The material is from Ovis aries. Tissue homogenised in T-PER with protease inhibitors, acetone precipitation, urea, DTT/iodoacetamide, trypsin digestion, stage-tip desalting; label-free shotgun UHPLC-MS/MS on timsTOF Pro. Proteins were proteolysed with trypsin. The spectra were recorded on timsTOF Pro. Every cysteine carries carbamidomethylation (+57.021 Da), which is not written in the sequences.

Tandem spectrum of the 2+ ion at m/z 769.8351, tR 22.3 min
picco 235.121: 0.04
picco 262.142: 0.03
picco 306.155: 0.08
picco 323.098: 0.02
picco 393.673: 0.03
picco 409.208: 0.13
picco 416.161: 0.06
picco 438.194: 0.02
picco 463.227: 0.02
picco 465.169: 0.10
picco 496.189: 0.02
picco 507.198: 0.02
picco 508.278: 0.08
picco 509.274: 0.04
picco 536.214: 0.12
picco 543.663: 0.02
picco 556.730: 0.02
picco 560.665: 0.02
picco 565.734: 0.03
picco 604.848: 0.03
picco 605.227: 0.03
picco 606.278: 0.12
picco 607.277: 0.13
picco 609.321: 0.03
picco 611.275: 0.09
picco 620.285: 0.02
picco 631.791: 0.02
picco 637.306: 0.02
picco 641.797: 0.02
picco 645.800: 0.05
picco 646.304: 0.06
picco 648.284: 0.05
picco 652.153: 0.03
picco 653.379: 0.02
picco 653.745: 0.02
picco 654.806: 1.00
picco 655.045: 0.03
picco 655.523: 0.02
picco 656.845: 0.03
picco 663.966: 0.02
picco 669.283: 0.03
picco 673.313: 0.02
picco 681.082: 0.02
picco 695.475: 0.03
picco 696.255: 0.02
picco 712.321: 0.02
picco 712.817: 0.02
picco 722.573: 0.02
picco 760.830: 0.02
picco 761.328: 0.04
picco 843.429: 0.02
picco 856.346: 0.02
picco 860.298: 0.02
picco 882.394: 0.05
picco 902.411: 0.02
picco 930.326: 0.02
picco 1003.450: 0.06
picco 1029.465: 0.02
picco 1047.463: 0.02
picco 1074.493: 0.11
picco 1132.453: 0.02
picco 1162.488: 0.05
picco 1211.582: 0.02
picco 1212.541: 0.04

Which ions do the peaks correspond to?
mz,ion
654.806,y11^2
409.208,y3
536.214,b5
606.278,y10^2
1074.493,y9
465.169,b4
508.278,y4
306.155,int(PHA)
1003.450,y8
646.304,y11-17^2
645.800,y11-18^2
235.121,int(PH)
761.328,prec-17^2
609.321,y5
565.734,b10^2
262.142,y2
556.730,b10-18^2
930.326,b8
696.255,b6
712.817,y12^2 isotope
507.198,b9-18^2
843.429,y7
712.321,y12^2
496.189,int(CYAT)
760.830,prec-18^2

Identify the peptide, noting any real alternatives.
1. DDPHACYATVFDK, firm, 99%

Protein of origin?
Albumin (ALB, A0AC11AW34), residues 387 to 399.

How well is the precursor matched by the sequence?
Referenced to the computed m/z of 769.8326, the error is +3.2 ppm.

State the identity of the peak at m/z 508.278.
At m/z 508.278 the ion is y4, which denotes the last 4 residues (VFDK), charge 1+.